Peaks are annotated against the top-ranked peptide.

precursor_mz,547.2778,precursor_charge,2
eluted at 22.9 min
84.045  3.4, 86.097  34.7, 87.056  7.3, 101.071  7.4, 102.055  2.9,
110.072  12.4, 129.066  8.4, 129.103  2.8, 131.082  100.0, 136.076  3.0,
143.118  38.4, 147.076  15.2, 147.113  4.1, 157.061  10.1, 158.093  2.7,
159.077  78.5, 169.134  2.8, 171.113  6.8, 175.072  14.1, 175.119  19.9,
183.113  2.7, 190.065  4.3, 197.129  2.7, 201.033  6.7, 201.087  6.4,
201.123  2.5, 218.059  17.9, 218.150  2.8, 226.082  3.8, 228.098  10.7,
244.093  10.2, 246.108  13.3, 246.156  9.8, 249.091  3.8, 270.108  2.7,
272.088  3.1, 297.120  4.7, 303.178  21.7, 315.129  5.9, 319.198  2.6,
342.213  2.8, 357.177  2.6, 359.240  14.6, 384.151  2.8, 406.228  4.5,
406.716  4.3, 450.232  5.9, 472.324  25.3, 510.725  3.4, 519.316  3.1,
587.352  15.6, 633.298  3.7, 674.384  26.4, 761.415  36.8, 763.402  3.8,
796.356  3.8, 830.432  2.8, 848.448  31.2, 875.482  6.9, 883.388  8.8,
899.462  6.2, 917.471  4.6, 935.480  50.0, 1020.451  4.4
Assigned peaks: y1 +R (175.12), y2 +A (246.16), y3 +L (359.24), y4 +I (472.32), y5 +D (587.35), y6 +S (674.38), y7 +S (761.42), y8 +S (848.45), y9 +S (935.48), b2 +SA (159.08), b3 +S (246.11), y1-NH3 (158.09), y3-NH3 (342.21), y8-H2O (830.43), y9-H2O (917.47), b3-H2O (228.10), b4-H2O (315.13), a2 (131.08), internal SS-CO (147.08), internal SS-H2O (157.06), internal SS (175.07), Imm-L/I (86.10)
Interpretation: SASSSSDILAR - confident
Calculated mass: 1092.5411 Da | Error: -0.1 ppm | Bond coverage: 9 of 10 | Protein match: Acetyltransferase, GNAT family (MXAN_4417, Q1D435) | Taxon: Myxococcus xanthus | Precursor neutral mass: 1092.541 Da | Stretches of unproven order: S1-A2

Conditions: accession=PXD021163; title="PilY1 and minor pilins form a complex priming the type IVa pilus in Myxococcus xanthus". Material from Myxococcus xanthus DK 1622 was analysed. Conditions of this sample: strain: DK1622 derivative. The peptides result from digestion with trypsin. Instrument for these spectra: Q Exactive.